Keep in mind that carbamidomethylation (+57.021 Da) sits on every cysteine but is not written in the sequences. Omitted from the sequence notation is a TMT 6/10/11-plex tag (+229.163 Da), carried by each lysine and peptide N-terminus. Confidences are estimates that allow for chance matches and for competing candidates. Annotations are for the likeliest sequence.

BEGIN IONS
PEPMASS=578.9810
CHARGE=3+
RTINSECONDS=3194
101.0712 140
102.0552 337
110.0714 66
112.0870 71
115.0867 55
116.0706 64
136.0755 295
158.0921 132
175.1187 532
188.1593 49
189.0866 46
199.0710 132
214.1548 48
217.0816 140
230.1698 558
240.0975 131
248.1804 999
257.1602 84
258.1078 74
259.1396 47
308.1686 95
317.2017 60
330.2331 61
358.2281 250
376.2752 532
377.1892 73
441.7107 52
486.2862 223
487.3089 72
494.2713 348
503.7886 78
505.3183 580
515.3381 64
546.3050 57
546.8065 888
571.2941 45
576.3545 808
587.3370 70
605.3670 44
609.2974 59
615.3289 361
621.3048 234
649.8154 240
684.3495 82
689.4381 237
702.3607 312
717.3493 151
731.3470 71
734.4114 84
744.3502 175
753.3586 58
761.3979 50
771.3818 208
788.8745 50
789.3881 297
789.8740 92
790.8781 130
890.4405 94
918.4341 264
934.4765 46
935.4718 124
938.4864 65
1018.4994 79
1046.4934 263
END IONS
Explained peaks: {"376.2752": "y1", "505.3183": "y2", "576.3545": "y3", "689.4381": "y4", "358.2281": "b1", "486.2862": "b2", "615.3289": "b3", "702.3607": "b4", "789.3881": "b5", "918.4341": "b6", "1046.4934": "b7", "487.3089": "y2-H2O", "684.3495": "b4-H2O", "771.3818": "b5-H2O", "330.2331": "a1", "587.3370": "a3", "761.3979": "a5", "890.4405": "a6", "1018.4994": "a7", "101.0712": "Q immonium", "102.0552": "E immonium", "230.1698": "tag ion"}
Putative peptide: QQESSEQLAEK [very strong, 99%]
PTMs: only the fixed ones
Elemental formula: C67[13C]8H125N17[15N]2O27
Precursor error: +0.6 ppm
Bond coverage: 10 of 10
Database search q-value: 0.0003
Protein: Supervillin (Svil, Q8K4L3)
Location: 1042-1052
Taxon: Mus musculus
Stretches of unproven order: none

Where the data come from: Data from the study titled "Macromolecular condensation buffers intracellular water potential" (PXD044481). Taxon: Mus musculus. Peptides were produced with trypsin as the protease. Which instrument and fragmentation? Q Exactive and HCD.